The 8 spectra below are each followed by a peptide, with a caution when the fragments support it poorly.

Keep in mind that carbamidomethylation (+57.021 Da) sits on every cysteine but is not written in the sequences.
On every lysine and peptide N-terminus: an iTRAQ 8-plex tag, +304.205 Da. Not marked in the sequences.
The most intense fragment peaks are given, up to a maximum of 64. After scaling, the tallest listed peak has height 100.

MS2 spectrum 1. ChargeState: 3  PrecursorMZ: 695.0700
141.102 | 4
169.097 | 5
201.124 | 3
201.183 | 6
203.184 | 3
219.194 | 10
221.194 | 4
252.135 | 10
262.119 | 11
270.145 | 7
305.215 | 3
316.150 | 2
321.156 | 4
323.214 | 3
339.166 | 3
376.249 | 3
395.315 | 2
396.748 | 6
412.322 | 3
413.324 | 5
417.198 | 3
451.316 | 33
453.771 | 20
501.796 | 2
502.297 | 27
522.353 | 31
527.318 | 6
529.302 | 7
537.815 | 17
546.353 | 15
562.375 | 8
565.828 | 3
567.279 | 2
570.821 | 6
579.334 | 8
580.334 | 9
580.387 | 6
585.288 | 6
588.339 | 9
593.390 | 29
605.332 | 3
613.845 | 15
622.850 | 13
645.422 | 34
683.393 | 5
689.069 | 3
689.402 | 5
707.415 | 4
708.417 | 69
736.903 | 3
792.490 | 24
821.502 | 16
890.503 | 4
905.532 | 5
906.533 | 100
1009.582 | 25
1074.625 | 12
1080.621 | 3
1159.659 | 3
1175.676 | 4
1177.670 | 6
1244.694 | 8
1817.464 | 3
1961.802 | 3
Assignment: AGLVFNPATSLDAAK, 0.99
Observed mass: 2082.188 Da
Fragment matches: 141.102 int PA-CO | 169.097 int PA | 201.124 int SL | 252.135 int PAT-H2O | 262.119 int FN | 270.145 int PAT | 305.215 tag ion | 316.150 int SLD | 376.249 b1 | 417.198 int TSLD | 451.316 y1 | 522.353 y2 | 546.353 b3 | 580.334 y9-H2O^2 | 585.288 int PATSLD | 593.390 y3 | 645.422 b4 | 689.069 precursor-H2O^3 | 689.402 precursor-H2O^3+i | 708.417 y4 | 792.490 b5 | 821.502 y5 | 906.533 b6 | 1009.582 y7 | 1074.625 b8 | 1080.621 y8 | 1159.659 y9-H2O | 1175.676 b9 | 1177.670 y9 | 1244.694 b10-H2O

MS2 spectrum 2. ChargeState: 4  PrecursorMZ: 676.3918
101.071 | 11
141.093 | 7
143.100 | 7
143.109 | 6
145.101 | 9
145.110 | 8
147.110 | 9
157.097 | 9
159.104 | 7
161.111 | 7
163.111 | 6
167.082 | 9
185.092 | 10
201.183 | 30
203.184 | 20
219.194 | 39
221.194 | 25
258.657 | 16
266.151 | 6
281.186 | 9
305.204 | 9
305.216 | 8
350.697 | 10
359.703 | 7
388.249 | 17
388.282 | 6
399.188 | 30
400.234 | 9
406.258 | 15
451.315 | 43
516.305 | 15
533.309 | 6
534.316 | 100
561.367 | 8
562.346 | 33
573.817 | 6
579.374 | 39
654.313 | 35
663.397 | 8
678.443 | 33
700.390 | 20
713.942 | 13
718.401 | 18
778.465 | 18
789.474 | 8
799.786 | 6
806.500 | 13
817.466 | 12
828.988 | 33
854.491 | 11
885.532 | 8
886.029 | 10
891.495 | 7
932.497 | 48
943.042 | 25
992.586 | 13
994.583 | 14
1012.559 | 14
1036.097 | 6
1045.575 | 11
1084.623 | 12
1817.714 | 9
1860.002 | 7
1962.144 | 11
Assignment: TQPSVDLTEKSTQVQK via the M+1 peak, 0.99
Observed mass: 2701.538 Da (M+1 peak)
Fragment matches: 101.071 immonium Q | 157.097 int PS-CO | 167.082 int PS-H2O | 185.092 int PS | 305.216 tag ion | 399.188 int PSVD | 406.258 b1 | 451.315 y1 | 516.305 b2-H2O | 534.316 b2 | 561.367 y2-H2O | 562.346 y2-NH3 | 579.374 y2 | 663.397 int TEK | 678.443 y3 | 700.390 b4-H2O | 713.942 y7^2 | 718.401 b4 | 778.465 y8^2 | 789.474 y4-NH3 | 806.500 y4 | 817.466 b5 | 828.988 y9^2 | 854.491 b10^2 | 885.532 y10^2 | 886.029 y10^2+i | 932.497 b6 | 943.042 y11^2 | 992.586 y12^2 | 994.583 y6 | 1012.559 b13^2 | 1036.097 y13^2 | 1045.575 b7 | 1084.623 y14^2

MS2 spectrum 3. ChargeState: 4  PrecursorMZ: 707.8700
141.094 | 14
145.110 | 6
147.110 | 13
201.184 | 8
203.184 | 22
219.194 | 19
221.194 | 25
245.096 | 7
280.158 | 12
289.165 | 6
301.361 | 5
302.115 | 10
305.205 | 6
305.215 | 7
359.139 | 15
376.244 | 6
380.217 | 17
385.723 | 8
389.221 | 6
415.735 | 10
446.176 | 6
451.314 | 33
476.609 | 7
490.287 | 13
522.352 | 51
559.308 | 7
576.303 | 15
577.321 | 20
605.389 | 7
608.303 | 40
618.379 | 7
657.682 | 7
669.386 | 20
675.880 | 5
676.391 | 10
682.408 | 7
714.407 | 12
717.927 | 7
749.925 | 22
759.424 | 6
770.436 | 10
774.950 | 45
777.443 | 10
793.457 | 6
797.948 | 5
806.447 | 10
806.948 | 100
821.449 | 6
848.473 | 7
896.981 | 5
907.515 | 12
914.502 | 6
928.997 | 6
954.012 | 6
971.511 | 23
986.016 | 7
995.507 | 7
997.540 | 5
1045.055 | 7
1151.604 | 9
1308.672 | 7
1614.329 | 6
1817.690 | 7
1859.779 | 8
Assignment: ANSVTAM[Oxidation]KANPM[Oxidation]GGSTM[Oxidation]AK via the M+1 peak, 0.80 or ANSVTAM[Oxidation]KANP[Oxidation]MGGSTM[Oxidation]AK via the M+1 peak, 0.15
The peaks do not settle the modification site.
Observed mass: 2827.451 Da (M+1 peak)
Fragment matches for the first candidate: 245.096 int PM[Oxidation] | 302.115 int PM[Oxidation]G | 305.215 tag ion | 359.139 int NPM[Oxidation] | 376.244 b1 | 385.723 y4^2 | 446.176 int PM[Oxidation]GGS | 451.314 y1 | 490.287 b2 | 522.352 y2 | 559.308 b3-H2O | 576.303 y9-CH4SO^2 | 577.321 b3 | 605.389 y3-CH4SO | 608.303 y9^2 | 618.379 int KAN | 669.386 y3 | 676.391 b4 | 714.407 b8^2 | 749.925 b9^2 | 759.424 b5-H2O | 770.436 y4 | 777.443 b5 | 797.948 b10-H2O^2 | 806.948 b10^2 | 848.473 b6 | 907.515 y7-CH4SO | 914.502 y6 | 928.997 b12^2 | 971.511 y7 | 986.016 b14^2 | 995.507 b7 | 1151.604 y9-CH4SO

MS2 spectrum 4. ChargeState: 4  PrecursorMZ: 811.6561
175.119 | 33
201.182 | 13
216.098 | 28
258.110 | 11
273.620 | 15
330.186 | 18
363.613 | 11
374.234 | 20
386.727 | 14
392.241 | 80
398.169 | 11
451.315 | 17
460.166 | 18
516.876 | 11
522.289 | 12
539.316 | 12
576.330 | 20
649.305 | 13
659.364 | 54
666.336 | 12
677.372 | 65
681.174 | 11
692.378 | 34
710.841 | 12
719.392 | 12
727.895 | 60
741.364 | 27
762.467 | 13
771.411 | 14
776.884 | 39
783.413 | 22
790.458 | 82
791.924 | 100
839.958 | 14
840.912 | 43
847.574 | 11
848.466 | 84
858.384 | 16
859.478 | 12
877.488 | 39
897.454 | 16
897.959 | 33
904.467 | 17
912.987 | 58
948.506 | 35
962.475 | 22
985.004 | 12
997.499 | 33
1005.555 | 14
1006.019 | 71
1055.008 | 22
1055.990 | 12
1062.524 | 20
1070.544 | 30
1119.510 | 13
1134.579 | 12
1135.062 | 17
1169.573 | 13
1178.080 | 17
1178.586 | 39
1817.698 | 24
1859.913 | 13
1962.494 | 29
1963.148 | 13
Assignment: no confident match
Observed mass: 3242.595 Da

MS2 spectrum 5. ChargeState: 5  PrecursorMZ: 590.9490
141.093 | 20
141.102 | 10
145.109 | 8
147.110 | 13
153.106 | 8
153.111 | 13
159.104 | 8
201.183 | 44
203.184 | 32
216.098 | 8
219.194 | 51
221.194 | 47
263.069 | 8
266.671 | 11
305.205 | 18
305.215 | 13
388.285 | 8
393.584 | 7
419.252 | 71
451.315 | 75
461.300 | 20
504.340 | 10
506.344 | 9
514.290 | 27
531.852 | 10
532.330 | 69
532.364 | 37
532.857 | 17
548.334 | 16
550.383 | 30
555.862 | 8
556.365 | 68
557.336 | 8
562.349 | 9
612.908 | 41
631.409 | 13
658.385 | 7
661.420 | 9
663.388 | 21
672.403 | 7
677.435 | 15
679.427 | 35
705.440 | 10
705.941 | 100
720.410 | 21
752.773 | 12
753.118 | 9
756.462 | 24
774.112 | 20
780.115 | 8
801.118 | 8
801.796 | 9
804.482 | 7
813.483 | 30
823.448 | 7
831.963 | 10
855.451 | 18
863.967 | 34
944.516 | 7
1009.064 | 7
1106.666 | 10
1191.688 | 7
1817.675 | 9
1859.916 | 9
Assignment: NIVKDM[Oxidation]NTGEIKEVK, 0.99
Observed mass: 2949.709 Da
Fragment matches: 216.098 int NT | 263.069 int DM[Oxidation] | 305.215 tag ion | 419.252 b1 | 451.315 y1 | 504.340 a2 | 532.330 b2 | 548.334 int KD | 550.383 y2 | 556.365 y4^2 | 562.349 int KE | 612.908 y5^2 | 631.409 b3 | 661.420 y3-H2O | 663.388 b6^2 | 677.435 y6^2 | 679.427 y3 | 705.941 y7^2 | 720.410 b7^2 | 756.462 y8^2 | 774.112 y12^3 | 801.118 b13^3 | 804.482 y9-H2O^2 | 813.483 y9^2 | 855.451 b10-NH3^2 | 863.967 b10^2 | 944.516 y11^2

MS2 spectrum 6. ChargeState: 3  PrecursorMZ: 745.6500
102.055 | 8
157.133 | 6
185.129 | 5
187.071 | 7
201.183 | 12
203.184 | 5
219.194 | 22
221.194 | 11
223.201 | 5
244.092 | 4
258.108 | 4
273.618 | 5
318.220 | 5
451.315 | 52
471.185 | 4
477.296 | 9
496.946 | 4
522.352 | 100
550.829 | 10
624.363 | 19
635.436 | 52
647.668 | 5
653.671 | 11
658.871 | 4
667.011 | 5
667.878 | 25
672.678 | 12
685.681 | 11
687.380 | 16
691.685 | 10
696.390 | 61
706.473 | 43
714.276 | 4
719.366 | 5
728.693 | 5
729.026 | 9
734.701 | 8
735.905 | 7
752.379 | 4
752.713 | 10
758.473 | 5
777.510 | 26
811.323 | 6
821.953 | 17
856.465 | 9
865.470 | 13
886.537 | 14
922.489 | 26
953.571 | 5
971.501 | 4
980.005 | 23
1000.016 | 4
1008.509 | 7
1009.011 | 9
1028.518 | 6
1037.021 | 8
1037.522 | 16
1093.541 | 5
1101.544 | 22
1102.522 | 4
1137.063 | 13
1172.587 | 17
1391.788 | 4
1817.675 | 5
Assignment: unidentified
Observed mass: 2233.928 Da

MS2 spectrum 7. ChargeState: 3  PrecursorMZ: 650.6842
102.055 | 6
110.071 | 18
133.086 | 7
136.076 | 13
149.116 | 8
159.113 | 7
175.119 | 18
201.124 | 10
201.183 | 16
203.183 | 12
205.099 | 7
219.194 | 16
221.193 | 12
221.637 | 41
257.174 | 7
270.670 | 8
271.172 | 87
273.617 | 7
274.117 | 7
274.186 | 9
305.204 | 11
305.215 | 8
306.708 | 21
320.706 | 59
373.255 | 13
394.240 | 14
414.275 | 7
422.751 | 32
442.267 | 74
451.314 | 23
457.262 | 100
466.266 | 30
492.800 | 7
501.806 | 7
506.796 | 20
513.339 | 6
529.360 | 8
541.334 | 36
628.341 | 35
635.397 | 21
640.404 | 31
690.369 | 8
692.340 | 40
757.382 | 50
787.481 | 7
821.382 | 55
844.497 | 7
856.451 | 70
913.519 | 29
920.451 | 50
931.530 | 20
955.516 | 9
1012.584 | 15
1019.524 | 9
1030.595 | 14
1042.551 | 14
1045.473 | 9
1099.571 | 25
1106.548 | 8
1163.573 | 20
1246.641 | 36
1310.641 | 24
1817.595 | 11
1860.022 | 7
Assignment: HVVFGSVVEGM[Oxidation]DVVR, 0.99
Observed mass: 1949.031 Da
Fragment matches: 102.055 immonium E | 110.071 immonium H | 175.119 y1 | 205.099 int FG | 221.637 b1^2 | 271.172 b2^2 | 274.186 y2 | 305.215 tag ion | 320.706 b3^2 | 373.255 y3 | 394.240 b4^2 | 414.275 a1 | 422.751 b5^2 | 442.267 b1 | 457.262 b6-H2O^2 | 466.266 b6^2 | 506.796 b7-H2O^2 | 513.339 a2 | 541.334 b2 | 628.341 y6-CH4SO | 640.404 b3 | 692.340 y6 | 757.382 y7-CH4SO | 787.481 b4 | 821.382 y7 | 844.497 b5 | 856.451 y8-CH4SO | 913.519 b6-H2O | 920.451 y8 | 931.530 b6 | 955.516 y9-CH4SO | 1012.584 b7-H2O | 1019.524 y9 | 1030.595 b7 | 1042.551 y10-CH4SO | 1099.571 y11-CH4SO | 1106.548 y10 | 1163.573 y11 | 1246.641 y12-CH4SO | 1310.641 y12

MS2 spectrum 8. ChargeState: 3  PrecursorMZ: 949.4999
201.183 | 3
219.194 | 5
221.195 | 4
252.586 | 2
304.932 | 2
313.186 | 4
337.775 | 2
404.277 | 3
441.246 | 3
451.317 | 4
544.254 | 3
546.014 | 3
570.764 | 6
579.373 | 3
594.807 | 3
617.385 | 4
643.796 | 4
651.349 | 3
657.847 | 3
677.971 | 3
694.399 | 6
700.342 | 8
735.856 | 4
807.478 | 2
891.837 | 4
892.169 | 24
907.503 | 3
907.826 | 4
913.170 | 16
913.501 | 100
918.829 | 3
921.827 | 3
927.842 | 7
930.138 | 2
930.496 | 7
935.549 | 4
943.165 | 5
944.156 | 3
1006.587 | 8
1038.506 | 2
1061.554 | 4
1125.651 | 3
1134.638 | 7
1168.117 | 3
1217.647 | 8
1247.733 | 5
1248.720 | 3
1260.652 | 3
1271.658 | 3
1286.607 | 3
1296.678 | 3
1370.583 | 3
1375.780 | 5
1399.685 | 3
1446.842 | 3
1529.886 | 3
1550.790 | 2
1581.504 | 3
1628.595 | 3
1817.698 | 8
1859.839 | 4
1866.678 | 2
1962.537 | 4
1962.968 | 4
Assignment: none found
Observed mass: 2845.478 Da

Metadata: The sample comes from Phaeodactylum tricornutum. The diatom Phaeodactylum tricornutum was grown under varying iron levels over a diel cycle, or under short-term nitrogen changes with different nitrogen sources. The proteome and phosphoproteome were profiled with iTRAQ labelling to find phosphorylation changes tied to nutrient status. MS instrument: LTQ Orbitrap Velos.